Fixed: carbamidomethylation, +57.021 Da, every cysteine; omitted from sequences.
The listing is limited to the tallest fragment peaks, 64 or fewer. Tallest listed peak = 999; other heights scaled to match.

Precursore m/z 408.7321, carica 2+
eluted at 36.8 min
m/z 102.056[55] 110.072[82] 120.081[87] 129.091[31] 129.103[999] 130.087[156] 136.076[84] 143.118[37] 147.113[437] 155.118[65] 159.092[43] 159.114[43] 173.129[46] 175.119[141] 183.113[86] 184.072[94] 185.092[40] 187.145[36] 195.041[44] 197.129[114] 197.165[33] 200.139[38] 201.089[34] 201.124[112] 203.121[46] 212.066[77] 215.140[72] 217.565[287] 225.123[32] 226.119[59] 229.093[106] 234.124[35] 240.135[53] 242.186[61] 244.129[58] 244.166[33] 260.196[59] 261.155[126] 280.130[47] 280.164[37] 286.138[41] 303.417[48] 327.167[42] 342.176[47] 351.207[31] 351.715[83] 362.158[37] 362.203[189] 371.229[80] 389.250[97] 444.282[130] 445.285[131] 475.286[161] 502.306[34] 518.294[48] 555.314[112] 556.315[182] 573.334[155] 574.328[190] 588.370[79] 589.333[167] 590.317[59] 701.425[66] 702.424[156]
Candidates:
#1 NNLLTNK: 99%
Molecular formula: C34H61N11O12
Monoisotopic mass: 815.4501 Da
Mass error: -0.6 ppm
Intensity explained: 44%
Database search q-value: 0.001
Protein's organism: Homo sapiens
Observed mass: 815.450 Da
Residues whose order the peaks leave open: none
Matched peaks: y1-18 129.103 | y1-17 130.087 | y1 147.113 | b2-17 212.066 | b2 229.093 | y2-17 244.129 | y2 261.155 | b3 342.176 | y6^2+ 351.715 | y3 362.203 | y4 475.286 | b5 556.315 | y5 588.370 | y6 702.424

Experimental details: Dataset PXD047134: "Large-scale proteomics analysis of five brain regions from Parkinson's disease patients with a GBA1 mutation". The sample originates from Homo sapiens. The peptides come from proteins digested with trypsin. Instrument used: Q Exactive HF. Fragmentation used: HCD.